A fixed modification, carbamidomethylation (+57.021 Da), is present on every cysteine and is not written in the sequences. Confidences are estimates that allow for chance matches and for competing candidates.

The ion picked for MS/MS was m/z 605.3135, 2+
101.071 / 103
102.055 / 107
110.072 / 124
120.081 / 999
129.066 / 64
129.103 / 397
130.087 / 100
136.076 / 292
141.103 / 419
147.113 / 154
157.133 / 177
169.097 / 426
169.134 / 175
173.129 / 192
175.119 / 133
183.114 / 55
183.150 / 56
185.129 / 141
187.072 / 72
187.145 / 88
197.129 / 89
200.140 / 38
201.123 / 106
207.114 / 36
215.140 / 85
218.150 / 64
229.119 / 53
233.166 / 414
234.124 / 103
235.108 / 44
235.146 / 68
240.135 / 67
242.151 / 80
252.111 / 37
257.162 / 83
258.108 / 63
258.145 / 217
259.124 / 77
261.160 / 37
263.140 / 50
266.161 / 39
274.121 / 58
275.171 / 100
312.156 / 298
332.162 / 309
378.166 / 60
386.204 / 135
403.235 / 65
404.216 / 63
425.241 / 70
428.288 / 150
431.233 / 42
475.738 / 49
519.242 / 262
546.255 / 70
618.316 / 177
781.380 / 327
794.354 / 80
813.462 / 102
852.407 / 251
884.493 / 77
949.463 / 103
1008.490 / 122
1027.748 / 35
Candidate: FLPAYVDEQK
Reliability: 99%
Error: +3.9 ppm
Intensity explained: 53%
Backbone bonds with an ion: 8 of 9
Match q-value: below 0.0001
Protein match: Pyruvate, phosphate dikinase (HMPREF9195_01459, A0AA87NQM2)
Precursor neutral mass: 1208.612 Da
Annotated peaks: 147.113: y1, 275.171: y2, 404.216: y3, 519.242: y4, 618.316: y5, 781.380: y6, 852.407: y7, 949.463: y8, 261.160: b2, 129.103: y1-18, 130.087: y1-17, 257.162: y2-18, 258.145: y2-17, 386.204: y3-18, 233.166: a2, 332.162: internal PAY, 378.166: internal YVD, 431.233: internal PAYV, 546.255: internal PAYVD, 101.071: imm. Q, 102.055: imm. E, 120.081: imm. F, 136.076: imm. Y

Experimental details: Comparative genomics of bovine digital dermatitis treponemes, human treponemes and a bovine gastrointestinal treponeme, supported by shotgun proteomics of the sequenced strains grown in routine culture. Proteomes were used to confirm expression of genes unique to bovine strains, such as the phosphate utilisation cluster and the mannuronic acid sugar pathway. Recorded for this sample: material: cell pellet. The proteins had been digested by trypsin. Tandem mass spectra were obtained on Q Exactive.